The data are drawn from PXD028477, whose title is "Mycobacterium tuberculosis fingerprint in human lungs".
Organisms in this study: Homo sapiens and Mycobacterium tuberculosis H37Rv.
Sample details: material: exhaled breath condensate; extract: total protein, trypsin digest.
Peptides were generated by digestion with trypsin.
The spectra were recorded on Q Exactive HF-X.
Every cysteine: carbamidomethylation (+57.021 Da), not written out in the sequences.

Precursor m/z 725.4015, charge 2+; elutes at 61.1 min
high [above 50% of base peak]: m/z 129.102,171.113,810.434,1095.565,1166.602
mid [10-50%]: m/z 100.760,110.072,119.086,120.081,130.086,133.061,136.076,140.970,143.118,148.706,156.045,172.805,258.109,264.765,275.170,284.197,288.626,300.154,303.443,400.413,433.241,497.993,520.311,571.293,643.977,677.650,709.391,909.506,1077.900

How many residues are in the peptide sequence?
The peptide is 15 residues long.

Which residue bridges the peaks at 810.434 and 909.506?
The difference is 99.072, which corresponds to valine (V), residue mass 99.068.

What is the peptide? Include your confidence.
VALADAVTYLSAAGK
Estimated confidence: 0.99
Other candidates: -

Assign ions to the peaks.
275.170 → y3
433.241 → y5
709.391 → y7
810.434 → y8
909.506 → y9
1095.565 → y11
1166.602 → y12
171.113 → b2
284.197 → b3
129.102 → y1-H2O
130.086 → y1-NH3
143.118 → a2
258.109 → internal ADA
300.154 → internal LAD
136.076 → immonium Y